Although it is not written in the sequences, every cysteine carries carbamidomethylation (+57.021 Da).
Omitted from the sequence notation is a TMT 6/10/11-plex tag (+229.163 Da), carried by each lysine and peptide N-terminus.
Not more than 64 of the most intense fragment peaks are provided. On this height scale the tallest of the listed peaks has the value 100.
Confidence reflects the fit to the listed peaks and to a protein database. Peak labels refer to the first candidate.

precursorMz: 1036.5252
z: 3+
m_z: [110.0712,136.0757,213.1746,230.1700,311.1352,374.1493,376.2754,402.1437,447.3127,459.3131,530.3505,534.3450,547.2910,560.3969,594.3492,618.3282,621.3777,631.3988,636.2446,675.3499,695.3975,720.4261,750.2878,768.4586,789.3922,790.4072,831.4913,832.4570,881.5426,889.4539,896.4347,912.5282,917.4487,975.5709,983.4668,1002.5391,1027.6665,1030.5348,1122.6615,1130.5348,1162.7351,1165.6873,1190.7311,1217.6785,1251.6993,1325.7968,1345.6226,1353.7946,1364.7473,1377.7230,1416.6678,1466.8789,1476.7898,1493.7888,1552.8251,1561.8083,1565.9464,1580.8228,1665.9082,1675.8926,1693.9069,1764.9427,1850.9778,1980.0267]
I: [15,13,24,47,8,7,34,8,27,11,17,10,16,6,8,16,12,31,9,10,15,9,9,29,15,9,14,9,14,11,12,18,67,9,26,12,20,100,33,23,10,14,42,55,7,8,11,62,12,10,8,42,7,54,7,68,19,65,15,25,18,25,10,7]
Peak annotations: 110.0712 is H immonium; 136.0757 is Y immonium; 230.1700 is cleaved tag; 374.1493 is int. MAGN; 376.2754 is y1; 402.1437 is int. PSGC; 459.3131 is y2-CH4SO; 530.3505 is y3-CH4SO; 547.2910 is b2; 594.3492 is y3; 618.3282 is b3; 631.3988 is y4-CH4SO; 636.2446 is int. PSGCYA; 675.3499 is b4; 695.3975 is y4; 768.4586 is y5-CH4SO; 789.3922 is b5; 832.4570 is y5; 881.5426 is y6-CH4SO; 889.4539 is a6; 917.4487 is b6; 1002.5391 is a7; 1030.5348 is b7; 1165.6873 is y9-CH4SO
Match: WMAGNQLPSGCYANVGNLLHTAM(ox)K [probable, 90%]
Formula: C130[13C]8H217N35[15N]2O38S3
Monoisotopic mass: 3106.5556 Da
Error: -0.6 ppm
Bond coverage: 10 of 23
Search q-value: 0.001
Observed mass: 3106.554 Da
Residues whose order the peaks leave open: W1-M2, P8-L19, A22-M23

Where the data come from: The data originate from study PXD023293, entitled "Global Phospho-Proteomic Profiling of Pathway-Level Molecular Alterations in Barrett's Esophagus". Taxon: Homo sapiens. The sample: material: esophageal biopsy; multiplexed: Barrett's esophagus, paired adjacent normal and non-Barrett's control biopsies. Enzyme used for proteolysis: trypsin. The measurements were made on Q Exactive HF-X. These are deconvoluted peaks, so an ion of higher charge, the precursor included, can appear at its 1+ m/z.